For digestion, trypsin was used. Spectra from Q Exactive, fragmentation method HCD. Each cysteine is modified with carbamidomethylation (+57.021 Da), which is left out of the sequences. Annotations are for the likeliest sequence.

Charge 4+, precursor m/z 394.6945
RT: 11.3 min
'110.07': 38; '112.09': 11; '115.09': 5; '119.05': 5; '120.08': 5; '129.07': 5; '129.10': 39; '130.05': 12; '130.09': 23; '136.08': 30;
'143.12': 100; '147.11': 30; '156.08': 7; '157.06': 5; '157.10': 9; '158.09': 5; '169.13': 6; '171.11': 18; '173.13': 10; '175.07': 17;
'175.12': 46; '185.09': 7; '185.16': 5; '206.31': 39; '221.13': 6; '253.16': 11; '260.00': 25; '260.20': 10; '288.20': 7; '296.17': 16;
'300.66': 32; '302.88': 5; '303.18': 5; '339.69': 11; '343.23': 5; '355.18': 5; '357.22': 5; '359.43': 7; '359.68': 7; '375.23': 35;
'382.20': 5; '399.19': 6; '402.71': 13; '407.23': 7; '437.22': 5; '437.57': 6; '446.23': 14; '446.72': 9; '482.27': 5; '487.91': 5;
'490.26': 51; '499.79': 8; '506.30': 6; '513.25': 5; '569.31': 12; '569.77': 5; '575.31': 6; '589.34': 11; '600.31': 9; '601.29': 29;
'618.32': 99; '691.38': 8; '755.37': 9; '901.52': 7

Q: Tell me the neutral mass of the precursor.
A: Subtract 1.00728 from the m/z and multiply the result by 4: 1574.749 Da.

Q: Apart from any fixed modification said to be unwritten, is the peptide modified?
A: Yes, this peptide carries oxidation on M11.

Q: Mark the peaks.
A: y1 = 147.11, y2 = 260.20, y3 = 407.23, y6 = 755.37, y7²⁺ = 446.72, b5 = 569.31, y1-H2O = 129.10, y1-NH3 = 130.09, y3-CH4SO = 343.23, y4-CH4SO = 506.30, y6-CH4SO = 691.38, a2 = 175.07, immonium H = 110.07, immonium R-NH3 = 112.09, immonium Y = 136.08

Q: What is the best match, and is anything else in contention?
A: DSLRPDHGQYM(ox)IK (99%)

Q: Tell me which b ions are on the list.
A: b5.